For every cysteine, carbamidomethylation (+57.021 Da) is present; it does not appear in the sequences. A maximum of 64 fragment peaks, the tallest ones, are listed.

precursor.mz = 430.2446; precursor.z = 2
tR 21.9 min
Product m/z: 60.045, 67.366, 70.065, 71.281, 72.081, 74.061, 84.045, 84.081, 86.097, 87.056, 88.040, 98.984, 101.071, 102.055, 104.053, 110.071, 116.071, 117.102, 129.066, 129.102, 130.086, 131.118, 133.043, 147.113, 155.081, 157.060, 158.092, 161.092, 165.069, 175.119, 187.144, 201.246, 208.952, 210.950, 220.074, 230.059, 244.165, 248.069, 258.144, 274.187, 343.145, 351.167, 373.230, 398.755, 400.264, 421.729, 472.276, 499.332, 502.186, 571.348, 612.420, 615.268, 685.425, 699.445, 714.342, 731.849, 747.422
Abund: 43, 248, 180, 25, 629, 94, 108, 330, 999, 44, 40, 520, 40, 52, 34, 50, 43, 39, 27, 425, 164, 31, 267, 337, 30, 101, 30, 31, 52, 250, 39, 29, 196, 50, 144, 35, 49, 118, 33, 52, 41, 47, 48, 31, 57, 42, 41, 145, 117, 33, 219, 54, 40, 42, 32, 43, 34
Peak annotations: 147.113 = y1 +K, 244.165 = y2 +P, 400.264 = y3 +R, 499.332 = y4 +V, 612.420 = y5 +L, 699.445 = y6 +S, 248.069 = b2 +CS, 129.102 = y1-H2O, 130.086 = y1-NH3, 230.059 = b2-H2O, 343.145 = b3-H2O, 133.043 = a1, 220.074 = a2, 421.729 = parent-NH3^2, 60.045 = immonium S, 70.065 = immonium P, 72.081 = immonium V, 84.081 = immonium K-NH3, 86.097 = immonium L/I
Candidate peptides: {"CSLVRPK": "99%"}
Molecular formula: C36H66N12O10S
Calculated monoisotopic mass: 858.4746 Da
Share of listed intensity explained: 60%
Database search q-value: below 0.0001
Source protein: DNA replication licensing factor MCM3 (MCM3, P25205)
Location: 134-140
Protein's organism: Homo sapiens

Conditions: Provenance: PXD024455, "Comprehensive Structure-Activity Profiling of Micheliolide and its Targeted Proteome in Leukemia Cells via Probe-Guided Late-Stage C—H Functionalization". Sample source (organism): Homo sapiens. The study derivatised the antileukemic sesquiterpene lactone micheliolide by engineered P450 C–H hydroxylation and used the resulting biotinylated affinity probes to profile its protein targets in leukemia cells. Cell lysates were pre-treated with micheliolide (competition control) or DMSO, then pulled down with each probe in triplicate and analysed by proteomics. The sample: strain: M9-ENL1; material: cell lysate; extract: neutravidin pull-down with biotinylated micheliolide probe. Digestion was done with trypsin. Run on Q Exactive Plus, fragmented with HCD.